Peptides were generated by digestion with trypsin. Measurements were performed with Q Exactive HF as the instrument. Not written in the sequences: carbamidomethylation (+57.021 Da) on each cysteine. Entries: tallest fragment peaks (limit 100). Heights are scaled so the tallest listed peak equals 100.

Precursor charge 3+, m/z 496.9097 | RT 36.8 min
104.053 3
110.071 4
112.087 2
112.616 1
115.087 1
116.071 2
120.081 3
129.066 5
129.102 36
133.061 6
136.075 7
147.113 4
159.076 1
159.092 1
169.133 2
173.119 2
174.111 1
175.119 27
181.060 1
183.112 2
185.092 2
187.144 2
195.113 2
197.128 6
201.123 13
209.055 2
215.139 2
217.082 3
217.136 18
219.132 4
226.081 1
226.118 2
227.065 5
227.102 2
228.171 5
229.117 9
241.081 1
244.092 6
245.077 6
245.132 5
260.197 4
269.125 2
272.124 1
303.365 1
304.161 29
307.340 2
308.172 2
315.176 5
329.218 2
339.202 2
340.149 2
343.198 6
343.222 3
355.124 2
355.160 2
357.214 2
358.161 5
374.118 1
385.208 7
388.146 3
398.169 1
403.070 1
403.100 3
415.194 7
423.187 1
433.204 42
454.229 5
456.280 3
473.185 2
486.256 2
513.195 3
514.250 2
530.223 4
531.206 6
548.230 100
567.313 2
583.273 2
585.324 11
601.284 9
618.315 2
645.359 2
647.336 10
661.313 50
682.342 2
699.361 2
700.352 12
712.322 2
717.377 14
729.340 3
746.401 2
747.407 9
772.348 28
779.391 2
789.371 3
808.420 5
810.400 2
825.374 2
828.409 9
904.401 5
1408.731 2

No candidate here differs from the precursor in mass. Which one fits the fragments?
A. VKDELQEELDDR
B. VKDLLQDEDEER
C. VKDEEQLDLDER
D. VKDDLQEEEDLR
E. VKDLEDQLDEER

(E)
b and y ions matched: 5 for A, 7 for B, 6 for C, 6 for D and 13 for E.

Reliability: secure, 98%
Assigned peaks: 112.087 = imm(R-17), 175.119 = y(1), 201.123 = int DL-28, 217.082 = int ED-28, 227.065 = int ED-18, 228.171 = b(2), 229.117 = int DL, 244.092 = int DQ, 245.077 = int ED, 304.161 = y(2), 340.149 = int DLE-18, 343.198 = b(3), 357.214 = int KDL, 358.161 = int DLE, 374.118 = int DEE, 415.194 = y(3)-18, 433.204 = y(3), 456.280 = b(4), 473.185 = int DLED, 486.256 = int KDLE, 530.223 = y(4)-18, 531.206 = y(4)-17, 548.230 = y(4), 567.313 = b(5)-18, 585.324 = b(5), 661.313 = y(5), 682.342 = b(6)-18, 700.352 = b(6), 772.348 = y(6)-17, 789.371 = y(6), 810.400 = b(7)-18, 828.409 = b(7), 904.401 = y(7)